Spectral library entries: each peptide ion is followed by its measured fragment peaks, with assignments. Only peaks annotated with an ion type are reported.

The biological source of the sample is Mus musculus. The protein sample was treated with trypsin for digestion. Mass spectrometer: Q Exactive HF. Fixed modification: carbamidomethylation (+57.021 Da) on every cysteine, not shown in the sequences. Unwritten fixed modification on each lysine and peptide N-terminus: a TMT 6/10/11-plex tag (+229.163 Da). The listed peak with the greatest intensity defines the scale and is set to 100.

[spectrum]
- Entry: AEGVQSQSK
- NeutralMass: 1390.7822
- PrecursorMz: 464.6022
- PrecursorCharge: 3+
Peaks
x = 198.088 | relInt = 9 | id = QS-H2O internal
x = 216.098 | relInt = 4 | id = QS internal
x = 230.171 | relInt = 61 | id = intact tag
x = 232.158 | relInt = 2 | id = y(2)++
x = 273.213 | relInt = 11 | id = a(1)
x = 287.182 | relInt = 3 | id = y(3)-H2O++
x = 301.208 | relInt = 15 | id = b(1)
x = 376.276 | relInt = 35 | id = y(1)
x = 402.255 | relInt = 8 | id = a(2)
x = 430.250 | relInt = 32 | id = b(2)
x = 445.297 | relInt = 4 | id = y(2)-H2O
x = 459.277 | relInt = 6 | id = a(3)
x = 487.272 | relInt = 100 | id = b(3)
x = 558.346 | relInt = 38 | id = a(4)
x = 573.356 | relInt = 2 | id = y(3)-H2O
x = 574.340 | relInt = 15 | id = y(3)-NH3
x = 586.341 | relInt = 38 | id = b(4)
x = 591.367 | relInt = 6 | id = y(3)
x = 660.389 | relInt = 2 | id = y(4)-H2O
x = 678.399 | relInt = 12 | id = y(4)
x = 686.404 | relInt = 3 | id = a(5)
x = 714.399 | relInt = 7 | id = b(5)
Estimated probability: 99%

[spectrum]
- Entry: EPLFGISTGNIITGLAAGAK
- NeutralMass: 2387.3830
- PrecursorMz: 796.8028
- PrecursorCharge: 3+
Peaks
x = 120.081 | relInt = 22 | id = Imm-F
x = 143.118 | relInt = 9 | id = GI-CO internal
x = 171.113 | relInt = 12 | id = GI internal
x = 187.144 | relInt = 13 | id = IT-CO internal
x = 189.087 | relInt = 12 | id = ST internal
x = 200.103 | relInt = 9 | id = AAG internal
x = 215.139 | relInt = 8 | id = IT internal
x = 230.170 | relInt = 100 | id = intact tag
x = 242.150 | relInt = 10 | id = GLA internal
x = 272.161 | relInt = 8 | id = ITG internal
x = 273.119 | relInt = 12 | id = TGN internal
x = 331.218 | relInt = 12 | id = a(1)
x = 359.213 | relInt = 46 | id = b(1)
x = 360.151 | relInt = 13 | id = STGN internal
x = 376.276 | relInt = 79 | id = y(1)
x = 400.247 | relInt = 8 | id = y(7)-NH3++
x = 430.286 | relInt = 14 | id = y(2)-NH3
x = 447.313 | relInt = 29 | id = y(2)
x = 456.266 | relInt = 8 | id = b(2)
x = 504.334 | relInt = 84 | id = y(3)
x = 541.355 | relInt = 11 | id = a(3)
x = 569.349 | relInt = 33 | id = b(3)
x = 575.372 | relInt = 58 | id = y(4)
x = 646.409 | relInt = 35 | id = y(5)
x = 688.423 | relInt = 9 | id = a(4)
x = 716.418 | relInt = 39 | id = b(4)
x = 742.466 | relInt = 24 | id = y(6)-NH3
x = 773.440 | relInt = 83 | id = b(5)
x = 799.488 | relInt = 13 | id = y(7)-NH3
x = 816.517 | relInt = 18 | id = y(7)
x = 858.528 | relInt = 16 | id = a(6)
x = 886.524 | relInt = 59 | id = b(6)
x = 917.560 | relInt = 19 | id = y(8)
x = 973.555 | relInt = 18 | id = b(7)
x = 1245.668 | relInt = 26 | id = b(10)
Estimated probability: 99%

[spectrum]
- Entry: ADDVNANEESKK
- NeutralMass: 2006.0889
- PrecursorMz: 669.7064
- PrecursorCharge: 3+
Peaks
x = 230.171 | relInt = 100 | id = intact tag
x = 273.213 | relInt = 9 | id = a(1)
x = 301.207 | relInt = 2 | id = b(1)
x = 376.276 | relInt = 21 | id = y(1)
x = 410.787 | relInt = 2 | id = y(3)++
x = 416.235 | relInt = 11 | id = b(2)
x = 475.308 | relInt = 8 | id = y(4)++
x = 531.262 | relInt = 44 | id = b(3)
x = 539.830 | relInt = 2 | id = y(5)++
x = 574.341 | relInt = 2 | id = ESK internal
x = 630.330 | relInt = 11 | id = b(4)
x = 738.927 | relInt = 2 | id = y(9)++
x = 744.373 | relInt = 13 | id = b(5)
x = 815.409 | relInt = 2 | id = b(6)
x = 929.454 | relInt = 3 | id = b(7)
x = 949.607 | relInt = 2 | id = y(4)
x = 1058.498 | relInt = 3 | id = b(8)
x = 1192.700 | relInt = 2 | id = y(6)
Estimated probability: 98%

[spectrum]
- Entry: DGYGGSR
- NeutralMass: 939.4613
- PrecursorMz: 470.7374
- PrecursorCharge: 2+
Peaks
x = 136.076 | relInt = 35 | id = Imm-Y
x = 157.108 | relInt = 5 | id = y(1)-H2O
x = 158.092 | relInt = 51 | id = y(1)-NH3
x = 175.119 | relInt = 70 | id = y(1)
x = 193.097 | relInt = 7 | id = GY-CO internal
x = 202.082 | relInt = 6 | id = GGS internal
x = 221.092 | relInt = 5 | id = GY internal
x = 230.170 | relInt = 59 | id = intact tag
x = 245.124 | relInt = 16 | id = y(2)-NH3
x = 262.151 | relInt = 5 | id = y(2)
x = 302.146 | relInt = 10 | id = y(3)-NH3
x = 319.173 | relInt = 4 | id = y(3)
x = 345.197 | relInt = 28 | id = b(1)
x = 359.167 | relInt = 16 | id = y(4)-NH3
x = 374.224 | relInt = 7 | id = a(2)
x = 376.194 | relInt = 11 | id = y(4)
x = 402.218 | relInt = 33 | id = b(2)
x = 461.732 | relInt = 5 | id = prec-H2O++
x = 537.287 | relInt = 31 | id = a(3)
x = 539.257 | relInt = 6 | id = y(5)
x = 565.282 | relInt = 27 | id = b(3)
x = 578.268 | relInt = 7 | id = y(6)-H2O
x = 579.251 | relInt = 7 | id = y(6)-NH3
x = 594.307 | relInt = 4 | id = a(4)
x = 596.278 | relInt = 100 | id = y(6)
x = 622.303 | relInt = 37 | id = b(4)
x = 651.330 | relInt = 13 | id = a(5)
x = 679.324 | relInt = 31 | id = b(5)
x = 738.362 | relInt = 14 | id = a(6)
x = 766.356 | relInt = 6 | id = b(6)
Estimated probability: 99%

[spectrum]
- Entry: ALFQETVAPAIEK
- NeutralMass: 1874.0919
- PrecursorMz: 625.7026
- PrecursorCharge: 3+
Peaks
x = 120.081 | relInt = 47 | id = Imm-F
x = 141.102 | relInt = 34 | id = AP-CO internal
x = 169.097 | relInt = 45 | id = AP internal
x = 201.123 | relInt = 6 | id = TV internal
x = 230.170 | relInt = 87 | id = intact tag
x = 240.134 | relInt = 8 | id = APA internal
x = 268.165 | relInt = 8 | id = VAP internal
x = 273.212 | relInt = 9 | id = a(1)
x = 282.181 | relInt = 3 | id = PAI internal
x = 301.207 | relInt = 30 | id = b(1)
x = 376.276 | relInt = 100 | id = y(1)
x = 386.296 | relInt = 9 | id = a(2)
x = 414.291 | relInt = 77 | id = b(2)
x = 487.307 | relInt = 5 | id = y(2)-H2O
x = 505.318 | relInt = 53 | id = y(2)
x = 533.365 | relInt = 7 | id = a(3)
x = 561.359 | relInt = 78 | id = b(3)
x = 618.403 | relInt = 42 | id = y(3)
x = 661.423 | relInt = 7 | id = a(4)
x = 689.413 | relInt = 39 | id = b(4)
x = 689.443 | relInt = 16 | id = y(4)
x = 786.492 | relInt = 51 | id = y(5)
x = 790.466 | relInt = 8 | id = a(5)
x = 818.461 | relInt = 47 | id = b(5)
x = 857.528 | relInt = 8 | id = y(6)
x = 891.513 | relInt = 8 | id = a(6)
x = 901.498 | relInt = 34 | id = b(6)-H2O
x = 919.509 | relInt = 21 | id = b(6)
x = 1018.577 | relInt = 7 | id = b(7)
Estimated probability: 99%

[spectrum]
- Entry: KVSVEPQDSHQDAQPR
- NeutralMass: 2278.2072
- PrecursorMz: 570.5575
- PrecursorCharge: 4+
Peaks
x = 158.093 | relInt = 5 | id = y(1)-NH3
x = 175.119 | relInt = 32 | id = y(1)
x = 201.123 | relInt = 10 | id = VE-CO internal
x = 225.098 | relInt = 25 | id = SH internal
x = 226.119 | relInt = 14 | id = PQ internal
x = 229.118 | relInt = 10 | id = VE internal
x = 230.170 | relInt = 100 | id = intact tag
x = 244.093 | relInt = 5 | id = QD internal
x = 255.145 | relInt = 36 | id = y(2)-NH3
x = 266.125 | relInt = 5 | id = HQ internal
x = 272.172 | relInt = 22 | id = y(2)
x = 341.145 | relInt = 20 | id = PQD internal
x = 343.751 | relInt = 12 | id = b(2)++
x = 387.268 | relInt = 39 | id = b(3)++
x = 426.209 | relInt = 15 | id = y(7)++
x = 428.177 | relInt = 5 | id = PQDS internal
x = 436.802 | relInt = 25 | id = b(4)++
x = 471.267 | relInt = 64 | id = y(4)
x = 501.324 | relInt = 78 | id = b(5)++
x = 549.850 | relInt = 13 | id = b(6)++
x = 586.295 | relInt = 33 | id = y(5)
x = 587.427 | relInt = 6 | id = b(1)
x = 613.879 | relInt = 9 | id = b(7)++
x = 671.393 | relInt = 34 | id = b(8)++
x = 697.326 | relInt = 13 | id = y(6)-NH3
x = 714.353 | relInt = 35 | id = y(6)
x = 773.527 | relInt = 4 | id = b(3)
x = 851.409 | relInt = 9 | id = y(7)
x = 872.594 | relInt = 5 | id = b(4)
x = 1001.639 | relInt = 12 | id = b(5)
Estimated probability: 99%